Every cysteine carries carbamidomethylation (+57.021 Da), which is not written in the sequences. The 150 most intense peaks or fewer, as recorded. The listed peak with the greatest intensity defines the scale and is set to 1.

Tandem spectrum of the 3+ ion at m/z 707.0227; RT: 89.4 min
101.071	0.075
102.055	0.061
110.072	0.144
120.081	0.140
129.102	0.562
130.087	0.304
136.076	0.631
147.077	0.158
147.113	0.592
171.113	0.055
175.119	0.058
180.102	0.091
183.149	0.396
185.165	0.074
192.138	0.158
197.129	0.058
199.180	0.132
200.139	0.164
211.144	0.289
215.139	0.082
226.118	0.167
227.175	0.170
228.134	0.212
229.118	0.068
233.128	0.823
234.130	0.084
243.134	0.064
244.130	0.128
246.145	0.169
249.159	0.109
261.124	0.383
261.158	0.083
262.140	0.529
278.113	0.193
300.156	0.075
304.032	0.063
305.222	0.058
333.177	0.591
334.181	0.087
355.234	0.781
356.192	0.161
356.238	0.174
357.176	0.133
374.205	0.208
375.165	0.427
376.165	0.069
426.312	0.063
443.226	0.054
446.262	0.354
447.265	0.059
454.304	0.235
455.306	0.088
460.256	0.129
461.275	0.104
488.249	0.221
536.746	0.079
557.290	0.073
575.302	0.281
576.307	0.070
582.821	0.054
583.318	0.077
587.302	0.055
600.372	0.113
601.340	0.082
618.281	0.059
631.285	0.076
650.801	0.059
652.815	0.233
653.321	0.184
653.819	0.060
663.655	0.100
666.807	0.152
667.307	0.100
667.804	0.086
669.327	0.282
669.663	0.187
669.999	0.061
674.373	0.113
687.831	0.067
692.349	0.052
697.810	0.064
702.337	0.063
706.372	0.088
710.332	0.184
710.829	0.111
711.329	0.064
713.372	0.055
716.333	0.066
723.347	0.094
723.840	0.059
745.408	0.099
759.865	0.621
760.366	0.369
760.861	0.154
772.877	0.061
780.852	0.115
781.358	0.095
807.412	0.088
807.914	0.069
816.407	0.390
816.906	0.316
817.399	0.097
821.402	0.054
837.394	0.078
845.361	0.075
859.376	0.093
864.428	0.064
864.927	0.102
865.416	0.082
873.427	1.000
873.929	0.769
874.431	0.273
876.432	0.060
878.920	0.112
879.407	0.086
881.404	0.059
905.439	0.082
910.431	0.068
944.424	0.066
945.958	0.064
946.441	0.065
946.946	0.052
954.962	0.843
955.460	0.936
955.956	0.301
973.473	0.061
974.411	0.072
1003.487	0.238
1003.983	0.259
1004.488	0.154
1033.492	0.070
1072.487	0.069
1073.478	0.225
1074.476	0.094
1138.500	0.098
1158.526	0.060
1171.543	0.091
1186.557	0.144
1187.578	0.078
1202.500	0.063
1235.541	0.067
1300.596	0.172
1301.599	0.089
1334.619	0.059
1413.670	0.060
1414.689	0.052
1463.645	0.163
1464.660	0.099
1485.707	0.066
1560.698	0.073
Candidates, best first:
- LPYNIVDRN(deam)GACAVEIADK (near certain)
Molecular formula: C91H147N25O31S | Calculated monoisotopic mass: 2118.0416 Da | Mass error: +2.2 ppm | Cleavages seen: 16 of 18 | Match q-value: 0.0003 | From protein: Chaperone protein DnaK (dnaK, A0AAI8MM49) | Protein positions: 89-107 | Organism: Helicobacter cinaedi
Explained peaks:
y1: 147.113
y2: 262.140
y3: 333.177
y4: 446.262
y5: 575.302
y6: 674.373
y7: 745.408
y8: 905.439
y10: 1033.492
y12++: 652.815
y13++: 710.332
y14++: 759.865
y15++: 816.407
y16++: 873.427
y17++: 954.962
y18++: 1003.487
y18+++: 669.327
b2: 211.144
b3: 374.205
b4: 488.249
b5: 601.340
b12++: 687.831
b13++: 723.347
b14++: 772.877
b15++: 837.394
y1-H2O: 129.102
y1-NH3: 130.087
y2-H2O: 244.130
y5-H2O: 557.290
y16-H2O++: 864.428
y17-H2O++: 945.958
y17-NH3++: 946.441
b3-H2O: 356.192
b5-H2O: 583.318
a2: 183.149
a4: 460.256
internal AV: 171.113
internal NI-CO: 200.139
internal EI-CO: 215.139
internal NI: 228.134
internal VE: 229.118
internal PY-CO: 233.128
internal EI: 243.134
internal PY: 261.124
internal YN: 278.113
internal AVE: 300.156
internal PYN: 375.165
imm. E: 102.055
imm. Y: 136.076
internal PY-CO iso1: 234.130
y3 iso1: 334.181
internal PYN iso1: 376.165
y4 iso1: 447.265
y5 iso1: 576.307
y12++ iso1: 653.321
y12++ iso2: 653.819
y18+++ iso1: 669.663
y18+++ iso2: 669.999
y13++ iso1: 710.829
y13++ iso2: 711.329
y14++ iso1: 760.366
y14++ iso2: 760.861
y15++ iso1: 816.906
y16-H2O++ iso1: 864.927
y16++ iso1: 873.929
y16++ iso2: 874.431
y17-NH3++ iso1: 946.946
y17++ iso1: 955.460
y17++ iso2: 955.956
y18++ iso1: 1003.983
y18++ iso2: 1004.488

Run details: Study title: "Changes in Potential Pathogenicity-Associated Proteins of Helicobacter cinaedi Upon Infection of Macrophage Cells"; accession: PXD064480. The sample under study is from Helicobacter cinaedi CCUG 18818 = ATCC BAA-847. Experimental condition: strain: ATCC BAA-847. The digestion used trypsin. Mass spectrometer: Q Exactive HF.